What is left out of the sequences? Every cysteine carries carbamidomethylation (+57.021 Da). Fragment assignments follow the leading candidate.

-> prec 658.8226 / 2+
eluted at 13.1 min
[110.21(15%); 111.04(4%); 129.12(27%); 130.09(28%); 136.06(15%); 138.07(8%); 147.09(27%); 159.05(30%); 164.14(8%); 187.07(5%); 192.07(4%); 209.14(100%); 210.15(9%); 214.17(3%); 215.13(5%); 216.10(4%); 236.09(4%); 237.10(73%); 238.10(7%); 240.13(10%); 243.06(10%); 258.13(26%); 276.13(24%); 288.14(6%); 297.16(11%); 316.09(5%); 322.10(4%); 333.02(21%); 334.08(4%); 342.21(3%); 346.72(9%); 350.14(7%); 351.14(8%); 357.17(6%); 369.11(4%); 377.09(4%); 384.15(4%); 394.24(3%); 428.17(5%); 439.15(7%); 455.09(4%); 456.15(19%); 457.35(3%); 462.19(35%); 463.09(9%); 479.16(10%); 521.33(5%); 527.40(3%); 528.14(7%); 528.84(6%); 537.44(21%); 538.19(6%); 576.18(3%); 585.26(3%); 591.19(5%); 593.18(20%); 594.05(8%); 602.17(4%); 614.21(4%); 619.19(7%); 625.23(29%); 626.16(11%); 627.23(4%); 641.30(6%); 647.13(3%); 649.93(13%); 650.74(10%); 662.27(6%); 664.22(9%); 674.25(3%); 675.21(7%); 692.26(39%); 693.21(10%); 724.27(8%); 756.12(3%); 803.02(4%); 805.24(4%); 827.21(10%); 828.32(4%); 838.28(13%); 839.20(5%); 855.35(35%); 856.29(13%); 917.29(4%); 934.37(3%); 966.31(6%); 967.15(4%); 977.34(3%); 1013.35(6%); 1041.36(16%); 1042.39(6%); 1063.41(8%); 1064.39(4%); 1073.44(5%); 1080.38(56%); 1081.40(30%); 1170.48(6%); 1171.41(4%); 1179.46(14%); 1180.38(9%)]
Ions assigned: 147.09 = y1; 276.13 = y2; 462.19 = y3; 625.23 = y4; 724.27 = y5; 966.31 = y7; 1080.38 = y8; 1179.46 = y9; 237.10 = b2; 351.14 = b3; 479.16 = b4; 593.18 = b5; 297.16 = b5(2+); 692.26 = b6; 346.72 = b6(2+); 855.35 = b7; 1041.36 = b8; 1170.48 = b9; 129.12 = y1-18; 258.13 = y2-18; 1063.41 = y8-17; 333.02 = b3-18; 576.18 = b5-17; 674.25 = b6-18; 675.21 = b6-17; 209.14 = a2; 838.28 = y6 or b7-17; 649.93 = precursor-18(2+); 136.06 = imm. Y; 159.05 = imm. W; 463.09 = y3+i; 594.05 = b5+i; 626.16 = y4+i; 693.21 = b6+i; 856.29 = b7+i; 967.15 = y7+i; 1042.39 = b8+i; 1064.39 = y8-17+i; 1081.40 = y8+i; 1171.41 = b9+i; 1180.38 = y9+i
Best hit: HVNQNVYWEK
Conf.: firm, 99%
Other possibilities: none close
Modified residues: none | Formula: C60H85N17O17 | Calculated monoisotopic mass: 1315.6309 Da | Cleavages seen: 9 of 9 | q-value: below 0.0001 | Protein: Integrator complex subunit 10 (IntS10, Q9VZM7) | Position in protein: 242-251 | Protein's organism: Drosophila melanogaster | Order taken from the database: none

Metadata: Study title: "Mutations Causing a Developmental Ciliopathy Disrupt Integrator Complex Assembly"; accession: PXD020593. The study's record names Drosophila melanogaster and Homo sapiens. The sample: strain: S2. Protein cleavage by trypsin. The measurements were made on Orbitrap Fusion. MS2 resolution: low (0.5 m/z tolerance).